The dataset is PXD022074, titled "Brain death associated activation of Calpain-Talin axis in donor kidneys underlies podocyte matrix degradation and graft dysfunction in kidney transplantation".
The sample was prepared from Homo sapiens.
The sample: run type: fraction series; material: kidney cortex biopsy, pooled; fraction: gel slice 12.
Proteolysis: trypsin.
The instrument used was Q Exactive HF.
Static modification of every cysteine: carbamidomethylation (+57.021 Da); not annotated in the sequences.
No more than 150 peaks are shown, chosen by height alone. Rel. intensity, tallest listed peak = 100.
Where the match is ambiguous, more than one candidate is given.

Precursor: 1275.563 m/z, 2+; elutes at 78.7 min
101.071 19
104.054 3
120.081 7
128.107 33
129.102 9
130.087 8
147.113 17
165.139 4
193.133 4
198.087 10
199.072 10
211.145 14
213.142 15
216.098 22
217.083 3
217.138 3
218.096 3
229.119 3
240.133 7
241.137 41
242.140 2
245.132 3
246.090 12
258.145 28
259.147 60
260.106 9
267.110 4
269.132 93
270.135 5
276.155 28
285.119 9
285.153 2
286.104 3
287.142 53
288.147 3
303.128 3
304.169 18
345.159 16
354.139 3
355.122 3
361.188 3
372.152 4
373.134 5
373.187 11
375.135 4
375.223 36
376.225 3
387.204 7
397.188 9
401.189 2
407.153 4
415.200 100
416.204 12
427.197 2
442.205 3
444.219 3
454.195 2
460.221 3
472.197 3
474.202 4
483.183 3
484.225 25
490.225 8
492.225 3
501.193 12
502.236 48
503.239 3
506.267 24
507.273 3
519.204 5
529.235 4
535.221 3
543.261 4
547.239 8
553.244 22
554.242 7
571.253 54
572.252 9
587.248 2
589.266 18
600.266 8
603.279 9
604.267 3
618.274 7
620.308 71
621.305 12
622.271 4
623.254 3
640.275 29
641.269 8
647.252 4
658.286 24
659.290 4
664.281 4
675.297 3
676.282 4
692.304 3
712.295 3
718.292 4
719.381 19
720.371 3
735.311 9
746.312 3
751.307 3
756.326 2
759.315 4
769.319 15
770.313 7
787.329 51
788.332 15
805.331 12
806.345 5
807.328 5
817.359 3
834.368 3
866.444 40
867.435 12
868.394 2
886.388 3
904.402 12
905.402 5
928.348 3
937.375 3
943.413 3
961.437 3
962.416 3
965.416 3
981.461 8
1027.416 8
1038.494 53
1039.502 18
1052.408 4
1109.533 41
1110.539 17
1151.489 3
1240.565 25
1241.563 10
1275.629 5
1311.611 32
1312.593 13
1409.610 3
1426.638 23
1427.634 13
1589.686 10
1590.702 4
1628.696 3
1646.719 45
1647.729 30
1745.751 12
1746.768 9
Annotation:
415.200 → b3
269.132 → b2-H2O
620.308 → y5
259.147 → a2
571.253 → b5-H2O
287.142 → b2
1038.494 → y9
787.329 → b7-H2O
502.236 → b4
1646.719 → y15
1109.533 → y10
866.444 → y7
375.223 → y3
128.107 → a1
1311.611 → y12
1647.729 → y15 iso1
276.155 → y2
258.145 → y2-H2O
484.225 → b4-H2O
1240.565 → y11
506.267 → y4
658.286 → b6-H2O
1426.638 → y13
216.098 → int QS
719.381 → y6
101.071 → imm. Q
589.266 → b5
1039.502 → y9 iso1
147.113 → y1
1110.539 → y10 iso1
345.159 → int VNM
788.332 → b7-H2O iso1
1427.634 → y13 iso1
416.204 → b3 iso1
246.090 → int NM
805.331 → b7
904.402 → b8
1589.686 → y14
1241.563 → y11 iso1
198.087 → int QS-H2O
199.072 → int SE-H2O
572.252 → b5-H2O iso1
397.188 → b3-H2O
260.106 → int MQ
129.102 → y1-H2O
285.119 → int QSS-H2O
603.279 → y5-NH3
981.461 → y8
130.087 → y1-NH3
387.204 → a3
120.081 → imm. F
270.135 → b2-H2O iso1
905.402 → b8 iso1
407.153 → int GYDA
375.135 → int MAGD
659.290 → b6-H2O iso1
1590.702 → y14 iso1
474.202 → int NMVE
492.225 → int FVNM
288.147 → b2 iso1
1409.610 → y13-NH3
376.225 → y3 iso1
961.437 → b9
303.128 → int QSS
943.413 → b9-H2O
507.273 → y4 iso1
361.188 → int FVN
217.083 → int SE
218.096 → int NM-CO
886.388 → b8-H2O
1628.696 → y15-H2O
229.119 → int EV
503.239 → b4 iso1
104.054 → imm. M
Call: [+42.0106]-IMQSSSEVGYDAMAGDFVNMVEK
Match probability: 90%
Modifications: acetylation on the N-terminus; Formula: C108H168N26O39S3; Calculated monoisotopic mass: 2549.1124 Da; Intensity explained: 75%; Bond coverage: 20 of 22; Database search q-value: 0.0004; Protein: 60 kDa heat shock protein, mitochondrial (HSPD1, P10809); Measured neutral mass: 2549.111 Da; Residues whose order the peaks leave open: I1-M2, S6-E7